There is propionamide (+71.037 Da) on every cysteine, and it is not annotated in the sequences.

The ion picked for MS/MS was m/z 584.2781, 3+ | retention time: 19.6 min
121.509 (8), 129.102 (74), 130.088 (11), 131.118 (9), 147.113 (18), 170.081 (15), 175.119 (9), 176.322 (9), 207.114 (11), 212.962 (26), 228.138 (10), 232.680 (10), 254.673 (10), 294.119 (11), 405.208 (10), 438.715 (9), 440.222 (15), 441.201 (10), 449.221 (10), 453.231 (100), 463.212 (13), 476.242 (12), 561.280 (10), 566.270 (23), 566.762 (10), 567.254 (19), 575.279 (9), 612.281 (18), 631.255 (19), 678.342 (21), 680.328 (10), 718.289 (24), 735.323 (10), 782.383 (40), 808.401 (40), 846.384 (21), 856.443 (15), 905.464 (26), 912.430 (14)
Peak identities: 129.10 = y1-H2O; 130.09 = y1-NH3; 147.11 = y1; 449.22 = y4; 453.23 = y8++; 463.21 = b8-H2O++; 561.28 = b10-H2O++; 567.25 = b5-CH4SO; 612.28 = y5; 631.26 = b5; 680.33 = b12++; 718.29 = b6; 782.38 = b7-CH4SO; 808.40 = y7; 846.38 = b7; 905.46 = y8
Putative IDs:
1. M(ox)RPDDSKPPVYGACK (very likely)
Calculated monoisotopic mass: 1749.8178 Da
Precursor mass error: -3.1 ppm
Matched intensity: 62%
Bonds covered: 8 of 14
Residues whose order the peaks leave open: M1-D5, P9-V10, A13-C14

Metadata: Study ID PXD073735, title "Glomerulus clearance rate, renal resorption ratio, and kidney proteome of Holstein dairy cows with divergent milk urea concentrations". The origin of the sample is Bos taurus. Peptides were generated by digestion with trypsin. Data were collected on Q Exactive HF.